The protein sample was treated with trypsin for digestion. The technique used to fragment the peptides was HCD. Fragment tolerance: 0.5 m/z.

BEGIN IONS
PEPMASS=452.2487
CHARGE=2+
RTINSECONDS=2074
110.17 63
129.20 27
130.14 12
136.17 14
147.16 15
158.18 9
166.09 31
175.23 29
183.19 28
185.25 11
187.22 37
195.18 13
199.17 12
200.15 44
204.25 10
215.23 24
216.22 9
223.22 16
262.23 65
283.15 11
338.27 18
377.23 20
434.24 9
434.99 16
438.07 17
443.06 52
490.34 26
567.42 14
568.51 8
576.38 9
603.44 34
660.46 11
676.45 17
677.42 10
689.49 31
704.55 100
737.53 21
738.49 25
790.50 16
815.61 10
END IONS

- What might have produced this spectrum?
  AQTLLDSR
Confidence: confident, 99%
Also possible: nothing close

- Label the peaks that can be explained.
  175.23: y1
262.23: y2
377.23: y3
490.34: y4
603.44: y5
704.55: y6
200.15: b2
158.18: y1-NH3
183.19: b2-NH3
283.15: b3-H2O
443.06: precursor-H2O(2+)

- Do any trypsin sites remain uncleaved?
  Missed cleavages: none.

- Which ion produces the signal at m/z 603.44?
  mz=603.44; ion=y5; description=the last 5 residues (LLDSR), charge 1+

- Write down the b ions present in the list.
  b2.